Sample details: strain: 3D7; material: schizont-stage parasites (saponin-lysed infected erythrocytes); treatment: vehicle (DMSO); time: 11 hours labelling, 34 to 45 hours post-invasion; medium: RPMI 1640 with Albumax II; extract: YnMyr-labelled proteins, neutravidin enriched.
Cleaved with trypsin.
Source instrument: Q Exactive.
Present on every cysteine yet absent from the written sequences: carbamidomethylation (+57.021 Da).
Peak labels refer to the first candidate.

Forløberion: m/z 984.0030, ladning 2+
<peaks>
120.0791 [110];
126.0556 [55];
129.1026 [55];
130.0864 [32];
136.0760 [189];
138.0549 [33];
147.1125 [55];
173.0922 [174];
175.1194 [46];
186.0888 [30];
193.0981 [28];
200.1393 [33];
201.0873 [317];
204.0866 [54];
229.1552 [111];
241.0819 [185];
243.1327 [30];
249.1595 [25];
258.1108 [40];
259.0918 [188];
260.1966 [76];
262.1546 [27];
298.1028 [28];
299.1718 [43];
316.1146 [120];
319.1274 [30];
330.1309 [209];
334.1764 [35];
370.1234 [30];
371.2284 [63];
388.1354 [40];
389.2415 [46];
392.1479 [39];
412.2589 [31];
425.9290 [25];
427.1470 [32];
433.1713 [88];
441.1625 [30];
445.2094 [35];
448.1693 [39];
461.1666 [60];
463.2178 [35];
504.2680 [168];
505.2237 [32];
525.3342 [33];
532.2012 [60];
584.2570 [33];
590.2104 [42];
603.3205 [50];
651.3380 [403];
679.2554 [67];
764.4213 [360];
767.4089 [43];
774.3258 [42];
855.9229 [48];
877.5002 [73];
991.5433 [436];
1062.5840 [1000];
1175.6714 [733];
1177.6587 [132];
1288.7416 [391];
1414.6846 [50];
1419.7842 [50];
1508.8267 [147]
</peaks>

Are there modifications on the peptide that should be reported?
No, none.

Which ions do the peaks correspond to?
y9 (1062.58); y10 (1175.67); y8 (991.54); y5 (651.34); y11 (1288.74); y6 (764.42); b2 (201.09); b3 (330.13); imm(Y) (136.08); internal-EE (259.09); internal-EE-H2O (241.08); a2 (173.09); y4 (504.27); y13 (1508.83); internal-EEG (316.11); imm(F) (120.08); y2 (260.20); y7 (877.50); b6 (679.26); y3-H2O (371.23); y1-H2O (129.10); y1 (147.11); y3 (389.24); internal-LAN (299.17); b7-H2O (774.33); internal-EEE (388.14); internal-FDE (392.15); internal-EGYL (463.22); internal-GYL (334.18); y1-NH3 (130.09); internal-LLAN (412.26); b4-H2O (441.16); internal-AN (186.09); internal-EL (243.13); internal-EEE-H2O (370.12); internal-EEG-H2O (298.10)

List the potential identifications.
AEEEGYLLANILFDELK
Match confidence: 99%

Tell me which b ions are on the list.
b2, b3 and b6.

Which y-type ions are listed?
y1, y2, y3, y4, y5, y6, y7, y8, y9, y10, y11 and y13.

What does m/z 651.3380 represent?
The m/z 651.3380 peak is y5, meaning the last 5 residues (FDELK), charge 1+.